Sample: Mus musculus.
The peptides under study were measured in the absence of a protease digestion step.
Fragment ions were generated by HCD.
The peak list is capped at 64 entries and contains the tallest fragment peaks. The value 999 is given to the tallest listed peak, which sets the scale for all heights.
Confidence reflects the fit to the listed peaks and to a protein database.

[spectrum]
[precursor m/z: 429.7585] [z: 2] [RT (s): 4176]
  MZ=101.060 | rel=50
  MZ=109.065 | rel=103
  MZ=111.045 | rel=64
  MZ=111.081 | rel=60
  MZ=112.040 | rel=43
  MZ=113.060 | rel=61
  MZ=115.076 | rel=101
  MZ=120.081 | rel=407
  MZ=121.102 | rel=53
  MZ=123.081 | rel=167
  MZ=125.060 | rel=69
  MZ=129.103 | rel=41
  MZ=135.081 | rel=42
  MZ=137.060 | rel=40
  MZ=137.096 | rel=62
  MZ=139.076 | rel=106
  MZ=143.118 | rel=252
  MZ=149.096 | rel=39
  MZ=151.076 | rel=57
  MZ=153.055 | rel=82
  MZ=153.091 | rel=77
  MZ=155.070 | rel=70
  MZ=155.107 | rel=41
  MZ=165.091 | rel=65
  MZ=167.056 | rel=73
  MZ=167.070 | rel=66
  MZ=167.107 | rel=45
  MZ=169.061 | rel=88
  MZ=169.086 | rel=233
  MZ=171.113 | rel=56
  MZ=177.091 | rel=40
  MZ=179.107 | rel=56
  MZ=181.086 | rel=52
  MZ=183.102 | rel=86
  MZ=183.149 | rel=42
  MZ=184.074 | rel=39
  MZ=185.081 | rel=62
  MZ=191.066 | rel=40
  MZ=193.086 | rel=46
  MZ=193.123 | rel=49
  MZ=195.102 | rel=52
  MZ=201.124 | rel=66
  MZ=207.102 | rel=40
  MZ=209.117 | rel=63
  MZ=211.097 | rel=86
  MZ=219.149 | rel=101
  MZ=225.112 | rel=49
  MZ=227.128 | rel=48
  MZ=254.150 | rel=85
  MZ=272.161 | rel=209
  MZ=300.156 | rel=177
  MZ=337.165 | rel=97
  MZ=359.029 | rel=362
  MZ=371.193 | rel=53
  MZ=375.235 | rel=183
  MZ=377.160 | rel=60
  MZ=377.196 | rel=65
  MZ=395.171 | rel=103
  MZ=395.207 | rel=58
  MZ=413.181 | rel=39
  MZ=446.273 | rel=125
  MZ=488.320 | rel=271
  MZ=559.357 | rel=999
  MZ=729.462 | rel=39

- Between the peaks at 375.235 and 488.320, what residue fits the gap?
  The difference is 113.085, which corresponds to leucine or isoleucine (L/I), residue mass 113.084.

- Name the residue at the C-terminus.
  Leucine or isoleucine, symbol L/I.

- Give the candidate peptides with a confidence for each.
  [Acetyl]-SGIALSRL, strong, 95%

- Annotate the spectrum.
  y3 +SRL 375.235, y4 +L 488.320, y5 +A 559.357, y7 +GI 729.462, b3 +[Acetyl]-SGI 300.156, b4 +A 371.193, b2-H2O 169.061, a3 272.161

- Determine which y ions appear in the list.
  y3, y4, y5 and y7.

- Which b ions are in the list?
  b3 and b4.

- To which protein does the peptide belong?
  SUMO-conjugating enzyme UBC9 (Ube2i, P63280), residues 2 to 9.

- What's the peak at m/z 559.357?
  m/z 559.357 is assigned as y5, that is, the last 5 residues (ALSRL), charge 1+.